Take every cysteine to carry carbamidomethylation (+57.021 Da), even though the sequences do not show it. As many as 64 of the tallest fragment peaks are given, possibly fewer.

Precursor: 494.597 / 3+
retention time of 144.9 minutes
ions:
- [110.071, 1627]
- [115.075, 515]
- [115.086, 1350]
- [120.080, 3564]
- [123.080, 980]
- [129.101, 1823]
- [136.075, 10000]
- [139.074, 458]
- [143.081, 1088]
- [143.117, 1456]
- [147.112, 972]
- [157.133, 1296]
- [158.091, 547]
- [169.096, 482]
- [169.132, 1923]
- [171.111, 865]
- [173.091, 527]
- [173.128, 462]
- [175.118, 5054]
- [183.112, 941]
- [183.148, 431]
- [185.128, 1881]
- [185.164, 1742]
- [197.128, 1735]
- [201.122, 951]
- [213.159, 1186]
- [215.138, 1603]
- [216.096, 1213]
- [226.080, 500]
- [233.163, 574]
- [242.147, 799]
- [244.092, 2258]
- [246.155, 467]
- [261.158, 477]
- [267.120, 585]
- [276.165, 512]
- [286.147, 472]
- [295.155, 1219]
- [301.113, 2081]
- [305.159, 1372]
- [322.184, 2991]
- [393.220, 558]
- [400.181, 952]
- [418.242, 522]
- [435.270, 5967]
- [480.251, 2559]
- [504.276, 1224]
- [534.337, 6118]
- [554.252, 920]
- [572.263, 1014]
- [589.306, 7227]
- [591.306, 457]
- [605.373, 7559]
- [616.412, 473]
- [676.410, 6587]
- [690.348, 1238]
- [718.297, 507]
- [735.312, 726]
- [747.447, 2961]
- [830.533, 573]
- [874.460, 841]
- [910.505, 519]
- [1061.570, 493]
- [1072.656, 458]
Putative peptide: NEGVATYAAAVLFR [99%]
Modified residues: none; Monoisotopic mass: 1480.7674 Da; Backbone bonds with an ion: 11 of 13; Species: Mus musculus; Neutral mass: 1480.769 Da; Order not fixed by the main ion series: N1-E2, A5-T6
Matched peaks: 175.118 -> y1, 322.184 -> y2, 435.270 -> y3, 534.337 -> y4, 605.373 -> y5, 676.410 -> y6, 747.447 -> y7, 910.505 -> y8, 244.092 -> b2, 301.113 -> b3, 400.181 -> b4, 572.263 -> b6, 158.091 -> y1-NH3, 305.159 -> y2-NH3, 418.242 -> y3-NH3, 226.080 -> b2-H2O, 554.252 -> b6-H2O, 718.297 -> b7-NH3, 216.096 -> a2, 115.086 -> AA-CO internal, 143.081 -> AA internal, 143.117 -> VA-CO internal, 171.111 -> VA internal, 173.091 -> AT internal, 185.164 -> VL-CO internal, 213.159 -> VL internal, 233.163 -> LF-CO internal, 242.147 -> AAV internal, 261.158 -> LF internal, 120.080 -> immonium F, 136.075 -> immonium Y

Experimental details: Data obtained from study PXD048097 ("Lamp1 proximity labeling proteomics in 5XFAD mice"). Species: Mus musculus. Sample conditions: treatment: proximity labeling with Lamp1 bait. Digestion of the proteins employed trypsin. Instrument = Q Exactive; fragmentation = HCD.